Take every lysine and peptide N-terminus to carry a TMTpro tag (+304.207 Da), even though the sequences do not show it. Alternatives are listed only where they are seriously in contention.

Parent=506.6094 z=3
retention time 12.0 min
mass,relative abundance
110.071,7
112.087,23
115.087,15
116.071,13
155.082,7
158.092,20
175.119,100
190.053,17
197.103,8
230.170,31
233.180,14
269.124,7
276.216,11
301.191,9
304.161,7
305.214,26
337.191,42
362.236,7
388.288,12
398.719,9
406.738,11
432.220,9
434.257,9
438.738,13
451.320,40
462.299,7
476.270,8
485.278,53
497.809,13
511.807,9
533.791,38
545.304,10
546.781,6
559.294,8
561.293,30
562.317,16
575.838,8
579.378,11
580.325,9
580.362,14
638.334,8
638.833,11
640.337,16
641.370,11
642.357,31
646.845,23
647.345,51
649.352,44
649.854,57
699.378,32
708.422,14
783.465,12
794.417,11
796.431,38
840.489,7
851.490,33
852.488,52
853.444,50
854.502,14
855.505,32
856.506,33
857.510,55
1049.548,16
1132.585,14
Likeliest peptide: M[Oxidation]GRGPGPLQER (confidence 99%)
Mods: oxidation on M1; Chemical formula: C57[13C]7H109N19[15N]2O19S; Monoisotopic mass: 1516.8105 Da; Mass error: -2.7 ppm; Explained intensity: 38%; Bonds covered: 10 of 10; Organism: Homo sapiens; Neutral mass: 1516.806 Da; Order taken from the database: none
Ion assignments:
R-17 immonium	112.087
y1-17	158.092
y1	175.119
y2	304.161
tag ion	305.214
y9^3	337.191
y7^2	398.719
y3	432.220
b6^2	438.738
p-64^3	485.278
y10^2	533.791
y4	545.304
y5	642.357
y6	699.378
y7	796.431
y8	853.444
y10-17	1049.548

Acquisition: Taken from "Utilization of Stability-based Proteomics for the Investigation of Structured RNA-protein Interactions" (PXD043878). The sample originates from Homo sapiens. Recorded for this sample: strain: LNCaP; material: nuclear lysate. Enzyme used for proteolysis: trypsin. The mass spectrometer used was Orbitrap Exploris 480, with HCD as the fragmentation method.